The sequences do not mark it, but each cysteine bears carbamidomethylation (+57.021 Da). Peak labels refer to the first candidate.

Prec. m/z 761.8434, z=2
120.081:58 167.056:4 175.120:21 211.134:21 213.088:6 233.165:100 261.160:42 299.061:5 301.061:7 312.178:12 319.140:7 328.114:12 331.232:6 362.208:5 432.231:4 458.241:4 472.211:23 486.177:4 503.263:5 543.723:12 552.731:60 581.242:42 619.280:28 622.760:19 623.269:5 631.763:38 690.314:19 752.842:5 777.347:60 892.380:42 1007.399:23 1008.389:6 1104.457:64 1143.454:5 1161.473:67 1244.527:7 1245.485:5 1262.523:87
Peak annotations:
ion	m/z
y1 +R	175.12
y2 +H	312.18
y3 +C	472.21
y4 +F	619.28
y5 +A	690.31
y6 +S	777.35
y7 +D	892.38
y8 +D	1007.40
y9 +P	1104.46
y9++	552.73
y10 +G	1161.47
y10++	581.24
y11 +T	1262.52
y11++	631.76
b2 +FI	261.16
b3 +T	362.21
y9-H2O++	543.72
y10-H2O	1143.45
y11-H2O	1244.53
y11-NH3	1245.49
y11-H2O++	622.76
a2	233.17
precursor-H2O++	752.84
int. PD	213.09
int. PDD	328.11
imm(F)	120.08
Top hit: FITGPDDSAFCHR
Estimated probability: 0.99
Modified residues: only the fixed ones; Theoretical neutral mass: 1521.6671 Da; Precursor mass error: +3.4 ppm; Protein match: DUF1737 domain-containing protein (BruAb2_0352, Q579A1); Residues: 6-18; Species: Brucella abortus; Measured neutral mass: 1521.672 Da

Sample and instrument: Organism: Brucella abortus. The sample: strain: 104-M; material: cells. The protein sample was treated with trypsin for digestion. Analysis was carried out on Q Exactive.